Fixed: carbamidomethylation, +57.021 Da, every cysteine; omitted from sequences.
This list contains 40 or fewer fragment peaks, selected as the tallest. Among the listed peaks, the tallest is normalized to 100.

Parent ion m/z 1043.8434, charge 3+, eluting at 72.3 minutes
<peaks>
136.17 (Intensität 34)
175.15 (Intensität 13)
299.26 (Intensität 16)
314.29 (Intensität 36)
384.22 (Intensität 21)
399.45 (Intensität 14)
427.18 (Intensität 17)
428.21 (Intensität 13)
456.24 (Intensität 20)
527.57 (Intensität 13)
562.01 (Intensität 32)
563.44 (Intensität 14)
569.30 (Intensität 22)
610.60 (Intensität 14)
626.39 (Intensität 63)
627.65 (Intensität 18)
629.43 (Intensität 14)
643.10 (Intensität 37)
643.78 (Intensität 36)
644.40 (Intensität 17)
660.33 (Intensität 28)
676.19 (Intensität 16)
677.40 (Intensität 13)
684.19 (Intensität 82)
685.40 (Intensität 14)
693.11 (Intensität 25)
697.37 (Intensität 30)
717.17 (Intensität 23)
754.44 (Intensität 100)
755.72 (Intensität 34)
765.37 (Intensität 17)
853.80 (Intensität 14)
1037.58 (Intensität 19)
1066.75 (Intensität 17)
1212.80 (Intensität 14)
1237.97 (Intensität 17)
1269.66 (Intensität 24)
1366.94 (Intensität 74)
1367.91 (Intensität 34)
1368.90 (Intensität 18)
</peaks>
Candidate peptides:
1. MDHFEGPPPNYVNTYPTDLSVGAGPAILR selected as M+1, 0.50
2. MDHFEGPPPN(deam)YVNTYPTDLSVGAGPAILR, 0.20
3. MDHFEGPPPNYVN(deam)TYPTDLSVGAGPAILR, 0.15
Protein: DmX-like protein 2 (Dmxl2, Q8BPN8) | Species: Mus musculus
Peak assignments under the best match:
ion	m/z
Imm-Y	136.17
y1	175.15
b3 or y3-NH3	384.22
y9(2+)	427.18
b8(2+)	456.24
y11(2+)	527.57
b10(2+)	562.01
y5	569.30
y6	626.39
b11(2+)	643.10
b5	660.33
y14(2+)	684.19
b12(2+)	693.11
y7	697.37
b6	717.17
y8	754.44
y15(2+)	765.37
precursor-H2O(3+)	1037.58
y13	1269.66
y14	1366.94
y14 iso1	1367.91

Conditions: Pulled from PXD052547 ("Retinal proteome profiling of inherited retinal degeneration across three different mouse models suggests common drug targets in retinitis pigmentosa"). Species sampled: Mus musculus. Recorded for this sample: material: retina; genotype: RhoP23H/WT heterozygous; health: retinitis pigmentosa model (autosomal dominant). The peptides come from proteins digested with trypsin. Instrument: Orbitrap Fusion Lumos; fragmentation: HCD. Fragment masses are of low resolution, good to about 0.5 m/z.